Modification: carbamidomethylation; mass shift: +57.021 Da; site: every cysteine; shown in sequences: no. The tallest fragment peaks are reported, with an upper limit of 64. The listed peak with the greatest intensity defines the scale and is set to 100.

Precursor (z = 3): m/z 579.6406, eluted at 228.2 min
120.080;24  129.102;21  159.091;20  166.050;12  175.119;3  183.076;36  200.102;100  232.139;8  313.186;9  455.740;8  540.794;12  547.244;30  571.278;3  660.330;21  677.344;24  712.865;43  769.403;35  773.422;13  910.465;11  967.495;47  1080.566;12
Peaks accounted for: y1 +R (175.119); y2 +G (232.139); y5 +GEE (547.244); y6 +L (660.330); y7 +L (773.422); y8 +H (910.465); y8^2+ (455.740); y9 +G (967.495); y10 +L (1080.566); y10^2+ (540.794); y12^2+ +SW (677.344); y13^2+ +A (712.865); y14^2+ +L (769.403); b2 +AQ (200.102); b3 +L (313.186); b2-NH3 (183.076); W immonium (159.091)
Top hit: AQLASWLGHLLGEEGR
Reliability: 0.98
Alternatives: -
PTMs: none
Elemental formula: C77H121N23O23
Theoretical neutral mass: 1735.9006 Da
Explained intensity: 88%
Cleavages seen: 11 of 15
Source protein: Thiamine triphosphatase (ygiF, Q88CJ4)
Residues: 355-370
Order not fixed by the main ion series: A1-Q2, S5-W6, G12-E14

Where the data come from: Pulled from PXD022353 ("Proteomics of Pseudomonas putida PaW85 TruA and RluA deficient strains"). The biological material was derived from Pseudomonas putida KT2440. The sample: strain: PaW85 (KT2440 isogenic); material: whole cells; genotype: truA deletion; medium: M9 glucose + casamino acids; time: mid-log phase. Cleavage enzyme: trypsin. Instrument: LTQ Orbitrap XL.